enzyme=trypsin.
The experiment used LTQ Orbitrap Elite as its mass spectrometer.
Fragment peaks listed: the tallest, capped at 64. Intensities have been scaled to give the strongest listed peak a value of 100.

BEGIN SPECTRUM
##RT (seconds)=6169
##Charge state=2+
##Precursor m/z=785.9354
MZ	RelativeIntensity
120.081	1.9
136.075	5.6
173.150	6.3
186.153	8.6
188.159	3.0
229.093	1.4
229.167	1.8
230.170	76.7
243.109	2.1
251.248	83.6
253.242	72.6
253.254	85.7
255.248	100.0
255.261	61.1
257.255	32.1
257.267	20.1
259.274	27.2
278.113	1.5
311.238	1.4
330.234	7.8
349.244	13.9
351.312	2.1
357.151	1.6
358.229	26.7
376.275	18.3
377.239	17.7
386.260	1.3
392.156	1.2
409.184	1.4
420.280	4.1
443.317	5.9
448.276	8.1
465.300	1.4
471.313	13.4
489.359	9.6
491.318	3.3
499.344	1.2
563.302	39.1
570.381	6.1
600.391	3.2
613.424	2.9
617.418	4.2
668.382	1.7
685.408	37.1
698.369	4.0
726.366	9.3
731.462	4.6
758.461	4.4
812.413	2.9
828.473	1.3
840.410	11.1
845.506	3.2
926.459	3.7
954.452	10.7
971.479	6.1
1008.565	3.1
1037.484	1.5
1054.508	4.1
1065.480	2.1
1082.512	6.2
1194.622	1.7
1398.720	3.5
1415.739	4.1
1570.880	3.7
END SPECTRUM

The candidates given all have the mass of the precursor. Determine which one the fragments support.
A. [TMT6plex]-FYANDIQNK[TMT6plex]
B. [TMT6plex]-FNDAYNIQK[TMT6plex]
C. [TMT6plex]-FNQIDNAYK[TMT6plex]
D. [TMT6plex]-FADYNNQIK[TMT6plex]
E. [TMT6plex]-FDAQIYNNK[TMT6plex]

D
Matched fragment ions of the b and y series: 5 for A, 7 for B, 3 for C, 14 for D and 5 for E.

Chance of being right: 0.99
Annotated peaks: 376.28 -> y_1, 489.36 -> y_2, 617.42 -> y_3, 731.46 -> y_4, 845.51 -> y_5, 1008.57 -> y_6, 1194.62 -> y_8, 377.24 -> b_1, 448.28 -> b_2, 563.30 -> b_3, 726.37 -> b_4, 840.41 -> b_5, 954.45 -> b_6, 1082.51 -> b_7, 600.39 -> y_3-NH3, 828.47 -> y_5-NH3, 1065.48 -> b_7-NH3, 349.24 -> a_1, 420.28 -> a_2, 698.37 -> a_4, 812.41 -> a_5, 926.46 -> a_6, 1054.51 -> a_7, 120.08 -> imm(F), 136.08 -> imm(Y), 230.17 -> whole tag